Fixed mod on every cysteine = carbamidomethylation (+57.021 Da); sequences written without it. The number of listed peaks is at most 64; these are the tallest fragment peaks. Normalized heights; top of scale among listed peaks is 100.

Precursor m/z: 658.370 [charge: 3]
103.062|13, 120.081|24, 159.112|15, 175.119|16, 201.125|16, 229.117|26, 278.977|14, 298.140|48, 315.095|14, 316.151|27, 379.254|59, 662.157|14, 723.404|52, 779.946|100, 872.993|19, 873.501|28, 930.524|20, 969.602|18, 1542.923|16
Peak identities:
175.119 → y1 +R
379.254 → y6²⁺
723.404 → y12²⁺
779.946 → y13²⁺ +I
872.993 → y15²⁺ +SV
930.524 → y16²⁺ +D
229.117 → b2 +LD
316.151 → b3 +S
298.140 → b3-H2O
201.125 → a2
120.081 → F immonium
873.501 → y15²⁺ isotope
Proposed peptides:
1. LDSVIEFSIPDSLLIRR: 90%
Modified residues: none; Theoretical neutral mass: 1972.0993 Da; Protein: Adenylate kinase 2, mitochondrial (AK2, P54819); Measured neutral mass: 1972.088 Da

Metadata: In terms of species, the sample is from Homo sapiens. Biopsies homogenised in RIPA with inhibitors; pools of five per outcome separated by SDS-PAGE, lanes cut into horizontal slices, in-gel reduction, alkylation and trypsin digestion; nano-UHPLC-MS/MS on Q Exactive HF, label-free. Experimental condition: run type: fraction series; material: kidney cortex biopsy, pooled; fraction: gel slice 18. The peptides come from proteins digested with trypsin. Instrument: Q Exactive HF.